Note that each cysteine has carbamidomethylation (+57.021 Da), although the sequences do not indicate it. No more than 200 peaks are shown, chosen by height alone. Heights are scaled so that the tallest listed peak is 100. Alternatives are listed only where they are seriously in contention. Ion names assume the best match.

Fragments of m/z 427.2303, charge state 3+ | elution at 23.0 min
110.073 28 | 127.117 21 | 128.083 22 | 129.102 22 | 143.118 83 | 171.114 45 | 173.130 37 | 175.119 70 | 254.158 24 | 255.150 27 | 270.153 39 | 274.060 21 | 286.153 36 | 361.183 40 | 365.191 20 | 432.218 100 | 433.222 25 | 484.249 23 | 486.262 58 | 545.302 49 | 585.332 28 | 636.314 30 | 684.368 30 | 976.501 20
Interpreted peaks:
175.119	y1
361.183	y3
432.218	y4
545.302	y5
365.191	b3
636.314	b6
286.153	y2-H2O
684.368	y7-NH3
110.073	imm. H
433.222	y4 M+1
Peptide: QVHVDGVLAGER [99%]
Modified residues: none | Molecular formula: C54H90N18O18 | Theoretical neutral mass: 1278.6680 Da | Intensity explained: 48% | Bond coverage: 6 of 11 | Protein match: Immunoglobulin A1 protease (iga, Q97QP7) | Protein positions: 926-937 | Residues whose order the peaks leave open: Q1-H3, V4-G6, G10-E11

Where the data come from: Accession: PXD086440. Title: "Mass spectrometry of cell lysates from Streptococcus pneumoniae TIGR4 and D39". The study's record names Streptococcus pneumoniae TIGR4 and Streptococcus pneumoniae D39. Sample conditions: strain: TIGR4; genotype: wild type; material: cell lysate; extract: size-exclusion fractions 4-5, >10 kDa, SDS-PAGE band. Enzymatic digestion was performed using trypsin. Instrument | Q Exactive HF.